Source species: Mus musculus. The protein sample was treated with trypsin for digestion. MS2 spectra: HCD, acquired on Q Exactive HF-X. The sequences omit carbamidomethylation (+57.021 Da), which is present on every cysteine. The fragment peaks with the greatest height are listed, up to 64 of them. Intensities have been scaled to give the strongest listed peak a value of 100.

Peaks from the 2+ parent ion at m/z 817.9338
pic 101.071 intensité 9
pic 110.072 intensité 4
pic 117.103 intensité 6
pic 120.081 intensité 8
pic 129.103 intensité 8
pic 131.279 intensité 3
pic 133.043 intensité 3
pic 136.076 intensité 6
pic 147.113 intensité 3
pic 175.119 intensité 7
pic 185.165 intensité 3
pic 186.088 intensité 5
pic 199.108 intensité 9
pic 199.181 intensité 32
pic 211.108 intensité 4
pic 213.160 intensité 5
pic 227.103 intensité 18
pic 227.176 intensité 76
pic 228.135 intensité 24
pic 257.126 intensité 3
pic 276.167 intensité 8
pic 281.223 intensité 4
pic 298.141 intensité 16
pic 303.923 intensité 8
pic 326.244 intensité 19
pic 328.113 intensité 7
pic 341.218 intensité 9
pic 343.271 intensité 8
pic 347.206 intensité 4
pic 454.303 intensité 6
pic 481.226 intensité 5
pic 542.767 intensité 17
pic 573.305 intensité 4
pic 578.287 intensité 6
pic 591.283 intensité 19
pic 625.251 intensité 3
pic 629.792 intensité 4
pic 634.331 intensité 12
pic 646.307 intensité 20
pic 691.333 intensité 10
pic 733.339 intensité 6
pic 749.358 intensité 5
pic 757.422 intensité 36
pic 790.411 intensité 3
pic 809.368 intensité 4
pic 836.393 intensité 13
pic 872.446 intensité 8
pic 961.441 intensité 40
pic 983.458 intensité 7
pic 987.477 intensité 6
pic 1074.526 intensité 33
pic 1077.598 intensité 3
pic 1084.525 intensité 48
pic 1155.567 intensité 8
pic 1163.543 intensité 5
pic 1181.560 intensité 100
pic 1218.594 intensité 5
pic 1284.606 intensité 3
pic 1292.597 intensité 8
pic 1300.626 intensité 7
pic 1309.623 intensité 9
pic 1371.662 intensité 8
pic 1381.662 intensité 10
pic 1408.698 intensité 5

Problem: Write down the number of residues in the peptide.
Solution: 14 residues in total.

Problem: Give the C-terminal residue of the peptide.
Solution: Arginine, R.

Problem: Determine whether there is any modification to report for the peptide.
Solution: Negative.

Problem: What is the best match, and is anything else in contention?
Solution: ILVQPTFSDTWATR
Confidence: confident, 99%

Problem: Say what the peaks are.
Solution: 101.071 imm Q, 120.081 imm F, 175.119 y1, 185.165 internal LV-CO, 199.108 internal PT, 199.181 a2, 213.160 internal LV, 227.176 b2, 228.135 internal VQ, 276.167 y2, 326.244 b3, 341.218 internal LVQ, 347.206 y3, 454.303 b4, 591.283 y10++, 634.331 y5, 646.307 y11-H2O++, 749.358 y6, 836.393 y7, 983.458 y8, 1163.543 y10-H2O, 1181.560 y10, 1292.597 y11-NH3, 1309.623 y11, 1408.698 y12